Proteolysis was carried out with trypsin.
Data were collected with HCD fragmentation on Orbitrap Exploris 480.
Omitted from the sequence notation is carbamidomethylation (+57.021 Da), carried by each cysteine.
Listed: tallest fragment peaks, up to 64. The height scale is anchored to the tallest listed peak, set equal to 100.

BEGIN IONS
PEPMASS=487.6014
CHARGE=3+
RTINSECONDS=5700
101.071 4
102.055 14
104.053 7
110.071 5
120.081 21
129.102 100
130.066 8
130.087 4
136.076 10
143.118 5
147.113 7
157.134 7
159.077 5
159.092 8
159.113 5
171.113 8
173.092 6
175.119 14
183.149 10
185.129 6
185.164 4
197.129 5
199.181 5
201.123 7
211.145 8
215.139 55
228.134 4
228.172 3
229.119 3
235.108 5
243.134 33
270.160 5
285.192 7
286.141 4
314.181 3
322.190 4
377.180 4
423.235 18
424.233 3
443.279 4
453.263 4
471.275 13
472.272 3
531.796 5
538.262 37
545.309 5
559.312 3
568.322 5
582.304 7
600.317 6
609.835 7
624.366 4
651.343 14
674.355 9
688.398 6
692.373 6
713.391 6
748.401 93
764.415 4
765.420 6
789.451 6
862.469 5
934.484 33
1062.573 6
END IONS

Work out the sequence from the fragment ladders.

Neutral precursor mass: 1459.782 Da, from m/z 487.6014 at charge 3+.

Start at 19.018 (water plus a proton) and follow the y series from the C-terminus:
y1 175.119: +156.101 = R
y2 322.190: +147.071 = F
y3 423.235: +101.045 = T
y4 538.262: +115.027 = D
y5 651.343: +113.081 = L/I
y6 748.401: +97.058 = P
y7 934.484: +186.083 = W
y8 1062.573: +128.089 = K
The whole peptide (MH+) lies 398.22 above the last y ion, matching an open gap

Take a proton (1.007) as the start and read the b series from the N-terminus:
b2 243.134: +242.127 = a gap that could be E + L/I, or K + N
b? 713.391: +470.257 = an open gap

b 243.134 plus y 1062.573 differs from the neutral mass plus two protons by 156.09 = a gap that could be R, or G + V

Result: <242.127><156.09>KWPLDTFR, incomplete where a mass is shown. I and L are not distinguished.

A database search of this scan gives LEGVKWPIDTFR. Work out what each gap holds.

242.127 Da is LE, whose residues add up to 242.127.
156.09 Da is GV, whose residues add up to 156.090.
Peptide mass: 1459.782 Da (calculated).

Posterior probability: 99%
Annotated peaks: imm E (102.055), imm F (120.081), imm W (159.092), y(1) (175.119), int PI-28 (183.149), int ID-28 (201.123), int PI (211.145), a(2) (215.139), int VK (228.172), int ID (229.119), b(2) (243.134), int GVK (285.192), int EGV (286.141), y(2) (322.190), y(3) (423.235), b(8)-18^2 (453.263), int GVKW (471.275), y(8)^2 (531.796), y(4) (538.262), y(10)^2 (609.835), y(5) (651.343), y(11)^2 (674.355), b(6) (713.391), y(6) (748.401), y(7) (934.484), y(8) (1062.573)